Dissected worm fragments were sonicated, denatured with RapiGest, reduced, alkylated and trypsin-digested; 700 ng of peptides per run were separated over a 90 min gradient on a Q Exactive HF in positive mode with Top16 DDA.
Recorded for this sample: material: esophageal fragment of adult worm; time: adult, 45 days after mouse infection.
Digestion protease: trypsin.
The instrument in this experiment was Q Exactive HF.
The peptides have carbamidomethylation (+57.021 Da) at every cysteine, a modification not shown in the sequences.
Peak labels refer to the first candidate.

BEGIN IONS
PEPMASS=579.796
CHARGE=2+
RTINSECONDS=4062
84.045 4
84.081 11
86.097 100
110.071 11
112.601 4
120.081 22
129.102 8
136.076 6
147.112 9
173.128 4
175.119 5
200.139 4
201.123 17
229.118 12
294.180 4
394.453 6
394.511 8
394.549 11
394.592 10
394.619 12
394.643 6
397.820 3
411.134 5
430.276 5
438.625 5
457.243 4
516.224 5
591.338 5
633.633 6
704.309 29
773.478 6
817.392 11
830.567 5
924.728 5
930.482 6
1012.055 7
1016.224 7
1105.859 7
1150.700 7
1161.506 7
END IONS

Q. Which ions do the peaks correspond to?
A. y1 +K at 147.11, y2 +F at 294.18, y3 +Y at 457.24, y5 +SC at 704.31, y6 +L at 817.39, y7 +I at 930.48, b2 +LD at 229.12, y1-H2O at 129.10, a2 at 201.12, internal SCY at 411.13, K-NH3 immonium at 84.08, L/I immonium at 86.10, F immonium at 120.08, Y immonium at 136.08

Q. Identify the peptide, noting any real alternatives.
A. LDILSCYFK - 99%

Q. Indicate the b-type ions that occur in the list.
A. b2.

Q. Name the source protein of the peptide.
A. Transport and Golgi organization protein 1 (A0A3Q0KDP6), residues 1171 to 1179.

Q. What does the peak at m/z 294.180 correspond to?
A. The ion y2 gives the peak at m/z 294.180; it corresponds to the last 2 residues (FK), charge 1+.